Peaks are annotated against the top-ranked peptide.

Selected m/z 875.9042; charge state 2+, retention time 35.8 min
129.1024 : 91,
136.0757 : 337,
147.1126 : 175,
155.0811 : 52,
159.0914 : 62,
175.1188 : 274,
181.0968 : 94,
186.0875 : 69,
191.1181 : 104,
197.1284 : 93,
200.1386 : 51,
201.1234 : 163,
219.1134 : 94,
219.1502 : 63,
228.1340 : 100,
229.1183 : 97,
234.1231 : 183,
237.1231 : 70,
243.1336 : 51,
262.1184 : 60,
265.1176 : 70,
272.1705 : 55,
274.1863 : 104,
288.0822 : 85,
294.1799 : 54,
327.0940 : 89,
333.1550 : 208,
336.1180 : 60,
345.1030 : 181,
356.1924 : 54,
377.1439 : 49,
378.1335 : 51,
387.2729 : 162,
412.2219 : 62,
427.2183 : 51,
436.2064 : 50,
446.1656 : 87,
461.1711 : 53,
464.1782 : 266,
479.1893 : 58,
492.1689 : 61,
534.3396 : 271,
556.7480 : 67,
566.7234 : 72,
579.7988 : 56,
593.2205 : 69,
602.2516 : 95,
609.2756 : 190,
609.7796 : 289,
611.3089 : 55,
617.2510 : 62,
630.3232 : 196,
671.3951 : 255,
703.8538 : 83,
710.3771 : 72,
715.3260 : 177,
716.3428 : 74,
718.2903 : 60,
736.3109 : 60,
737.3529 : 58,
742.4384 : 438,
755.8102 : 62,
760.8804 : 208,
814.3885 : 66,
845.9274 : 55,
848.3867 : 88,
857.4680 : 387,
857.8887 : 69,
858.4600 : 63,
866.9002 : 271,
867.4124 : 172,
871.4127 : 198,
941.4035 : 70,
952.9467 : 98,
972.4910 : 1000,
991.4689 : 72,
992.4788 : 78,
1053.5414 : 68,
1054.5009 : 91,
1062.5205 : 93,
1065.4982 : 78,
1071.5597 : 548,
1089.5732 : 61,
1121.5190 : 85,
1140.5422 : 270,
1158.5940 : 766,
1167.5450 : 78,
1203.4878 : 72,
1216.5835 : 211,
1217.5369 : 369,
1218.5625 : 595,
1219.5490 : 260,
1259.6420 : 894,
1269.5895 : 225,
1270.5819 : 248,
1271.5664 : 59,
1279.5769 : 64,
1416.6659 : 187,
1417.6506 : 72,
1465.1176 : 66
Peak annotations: y1 +R (175.1188) | y2 +V (274.1863) | y3 +L (387.2729) | y4 +F (534.3396) | y5 +H (671.3951) | y6 +A (742.4384) | y7 +D (857.4680) | y8 +D (972.4910) | y9 +V (1071.5597) | y10 +S (1158.5940) | y10^2+ (579.7988) | y11 +T (1259.6420) | y11^2+ (630.3232) | y12^2+ +F (703.8538) | y14^2+ +GG (760.8804) | b3 +DN[Deamidated]G (288.0822) | b4 +G (345.1030) | b5 +F (492.1689) | b6 +T (593.2205) | y9-H2O (1053.5414) | b4-H2O (327.0940) | a5 (464.1782) | precursor-H2O^2+ (866.9002) | internal GGF (262.1184) | internal N[Deamidated]GGF (377.1439)
First choice: DN[Deamidated]GGFTSVDDAHFLVR
Est. probability: 0.99
Mods: deamidation on N2
Mass error: -1.1 ppm
Explained intensity: 45%
Bonds covered: 14 of 15
Neutral mass: 1749.794 Da

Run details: This sample is of Homo sapiens origin. Experimental condition: run type: fraction series; strain: Hep3B; material: cells; health: hepatocellular carcinoma; method: Q Exactive, data-dependent LC-MS/MS; fraction: fraction 1. Tandem mass spectra were obtained by HCD.